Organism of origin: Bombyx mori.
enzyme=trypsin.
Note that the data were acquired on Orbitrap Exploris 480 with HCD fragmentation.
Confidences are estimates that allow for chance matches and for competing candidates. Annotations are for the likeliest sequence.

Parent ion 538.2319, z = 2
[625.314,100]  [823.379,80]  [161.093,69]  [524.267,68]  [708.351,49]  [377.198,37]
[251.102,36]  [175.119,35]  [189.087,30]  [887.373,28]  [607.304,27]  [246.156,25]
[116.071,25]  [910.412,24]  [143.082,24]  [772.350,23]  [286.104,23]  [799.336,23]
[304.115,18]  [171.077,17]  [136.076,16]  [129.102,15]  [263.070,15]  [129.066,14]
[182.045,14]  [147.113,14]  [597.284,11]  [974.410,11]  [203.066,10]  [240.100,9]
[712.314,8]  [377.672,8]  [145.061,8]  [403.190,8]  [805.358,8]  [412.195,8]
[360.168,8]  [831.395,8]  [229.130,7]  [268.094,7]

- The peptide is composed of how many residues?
  9 residues long.

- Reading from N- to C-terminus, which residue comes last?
  Arginine, symbol R.

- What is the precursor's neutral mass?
  It is 1074.449 Da, since (m/z − 1.00728) × 2 gives that value.

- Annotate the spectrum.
  * 625.314 = y5
* 823.379 = y7-CH4SO
* 161.093 = a2
* 524.267 = y4
* 708.351 = y6-CH4SO
* 377.198 = y3
* 175.119 = y1
* 189.087 = b2
* 887.373 = y7
* 607.304 = y5-H2O
* 246.156 = y2
* 910.412 = y8-CH4SO
* 772.350 = y6
* 286.104 = b3-H2O
* 304.115 = b3
* 171.077 = b2-H2O
* 263.070 = int(DM(+15.99))
* 974.410 = y8
* 203.066 = int(SD)
* 377.672 = y6-H2O++
* 360.168 = y3-NH3
* 229.130 = y2-NH3

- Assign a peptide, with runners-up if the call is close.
  TSDM(+15.99)TFMAR, probability 0.99

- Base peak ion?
  The signal at m/z 625.314 corresponds to y5, namely the last 5 residues (TFMAR), charge 1+.

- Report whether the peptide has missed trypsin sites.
  No site was missed.

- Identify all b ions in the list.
  b2 and b3.